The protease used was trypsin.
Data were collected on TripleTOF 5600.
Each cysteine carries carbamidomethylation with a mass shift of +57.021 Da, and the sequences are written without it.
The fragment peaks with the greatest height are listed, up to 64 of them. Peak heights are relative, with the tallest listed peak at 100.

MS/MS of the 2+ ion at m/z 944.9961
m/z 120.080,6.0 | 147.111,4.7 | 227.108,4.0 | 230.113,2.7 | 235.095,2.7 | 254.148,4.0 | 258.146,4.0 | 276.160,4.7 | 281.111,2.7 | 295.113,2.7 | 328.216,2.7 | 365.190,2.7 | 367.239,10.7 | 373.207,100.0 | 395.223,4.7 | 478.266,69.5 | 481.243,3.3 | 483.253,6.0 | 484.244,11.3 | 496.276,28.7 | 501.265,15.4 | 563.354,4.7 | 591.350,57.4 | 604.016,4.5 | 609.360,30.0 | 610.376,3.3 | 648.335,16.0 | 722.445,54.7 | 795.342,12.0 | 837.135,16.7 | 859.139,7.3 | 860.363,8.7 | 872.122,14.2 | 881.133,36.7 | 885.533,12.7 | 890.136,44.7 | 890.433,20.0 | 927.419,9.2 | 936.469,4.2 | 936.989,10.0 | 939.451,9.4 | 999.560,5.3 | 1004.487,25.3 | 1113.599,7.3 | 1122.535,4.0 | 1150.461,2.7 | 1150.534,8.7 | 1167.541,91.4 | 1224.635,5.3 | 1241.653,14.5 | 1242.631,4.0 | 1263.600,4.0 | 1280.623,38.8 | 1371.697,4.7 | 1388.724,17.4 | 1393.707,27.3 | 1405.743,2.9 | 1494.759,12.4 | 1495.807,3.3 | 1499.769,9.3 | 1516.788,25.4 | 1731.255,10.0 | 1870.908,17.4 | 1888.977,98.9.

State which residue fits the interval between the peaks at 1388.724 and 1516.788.
The distance between the peaks is 128.064, which fits the residue mass of glutamine (Q), 128.059.

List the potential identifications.
(-17.03)-QGIITLIYNNQFQPEK [0.99]

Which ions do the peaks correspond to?
m/z 147.11: y1
m/z 276.16: y2
m/z 373.21: y3
m/z 501.27: y4
m/z 648.34: y5
m/z 890.43: y7
m/z 1004.49: y8
m/z 1167.54: y9
m/z 1280.62: y10
m/z 1393.71: y11
m/z 1494.76: y12
m/z 395.22: b4
m/z 496.28: b5
m/z 609.36: b6
m/z 722.45: b7
m/z 999.56: b9
m/z 1113.60: b10
m/z 1241.65: b11
m/z 1388.72: b12
m/z 1516.79: b13
m/z 258.15: y2-H2O
m/z 483.25: y4-H2O
m/z 484.24: y4-NH3
m/z 1150.53: y9-NH3
m/z 1263.60: y10-NH3
m/z 478.27: b5-H2O
m/z 591.35: b6-H2O
m/z 1224.64: b11-NH3
m/z 1371.70: b12-NH3
m/z 1499.77: b13-NH3
m/z 254.15: a3
m/z 936.47: parent-NH3 2+
m/z 1888.98: parent
m/z 120.08: imm. F

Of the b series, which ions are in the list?
b4, b5, b6, b7, b9, b10, b11, b12 and b13.

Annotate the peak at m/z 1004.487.
m/z 1004.487 corresponds to y8, i.e. the last 8 residues (NNQFQPEK), charge 1+.

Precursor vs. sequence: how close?
+2.4 ppm, based on a calculated m/z of 944.9938.